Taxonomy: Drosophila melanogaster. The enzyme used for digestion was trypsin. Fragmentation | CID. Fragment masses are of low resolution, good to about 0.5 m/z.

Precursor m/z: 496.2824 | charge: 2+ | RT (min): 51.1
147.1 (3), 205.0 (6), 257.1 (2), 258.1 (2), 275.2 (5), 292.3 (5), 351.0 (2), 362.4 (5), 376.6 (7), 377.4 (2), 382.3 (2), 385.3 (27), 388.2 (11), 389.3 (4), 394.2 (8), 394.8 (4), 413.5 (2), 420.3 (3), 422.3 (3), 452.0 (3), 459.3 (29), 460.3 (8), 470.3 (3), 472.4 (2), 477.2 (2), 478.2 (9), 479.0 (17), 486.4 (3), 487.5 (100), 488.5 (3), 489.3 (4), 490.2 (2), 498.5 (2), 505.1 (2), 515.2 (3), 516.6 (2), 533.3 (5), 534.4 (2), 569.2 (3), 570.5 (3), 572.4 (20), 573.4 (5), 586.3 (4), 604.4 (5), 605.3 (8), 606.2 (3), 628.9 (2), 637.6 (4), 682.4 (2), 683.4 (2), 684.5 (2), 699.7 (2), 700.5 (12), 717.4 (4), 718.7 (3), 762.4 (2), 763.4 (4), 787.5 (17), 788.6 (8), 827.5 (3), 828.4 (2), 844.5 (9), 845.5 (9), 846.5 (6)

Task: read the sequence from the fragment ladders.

The neutral mass is 990.550 Da for the 2+ precursor at m/z 496.2824.

y series, reading in from the C-terminus, initial value water plus a proton (19.018):
y1 147.1: +128.1 = K/Q
y2 275.2: +128.1 = K/Q
y3 388.2: +113.0 = L/I
y4 459.3: +71.1 = A
y5 572.4: +113.1 = L/I
y6 700.5: +128.1 = K/Q
y7 787.5: +87.0 = S
y8 844.5: +57.0 = G
Beyond the last y ion, up to the whole peptide (MH+): 147.1 = F

The b ions, taken from the N-terminus, build up from a proton (1.007):
b? 420.3: +419.3 = a gap that this step does not resolve
b? 533.3: +113.0 = L/I
b? 604.4: +71.1 = A
b? 717.4: +113.0 = L/I
b? 845.5: +128.1 = K/Q
End of the b ladder to MH+ - H2O: 128.0 = K/Q

Calculated mass 990.550 Da; matched peptide FGSQLALQK. The ladders do not distinguish L from I or K from Q.

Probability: 99%
Labelled peaks: 147.1 y1, 257.1 y2-H2O, 275.2 y2, 385.3 y7-H2O++, 388.2 y3, 389.3 y3 M+1, 394.2 y7++, 420.3 b4, 459.3 y4, 460.3 y4 M+1, 487.5 parent-H2O++, 515.2 b5-H2O, 533.3 b5, 534.4 b5 M+1, 572.4 y5, 573.4 y5 M+1, 586.3 b6-H2O, 604.4 b6, 683.4 y6-NH3, 700.5 y6, 717.4 b7, 787.5 y7, 788.6 y7 M+1, 844.5 y8, 845.5 b8, 846.5 b8 M+1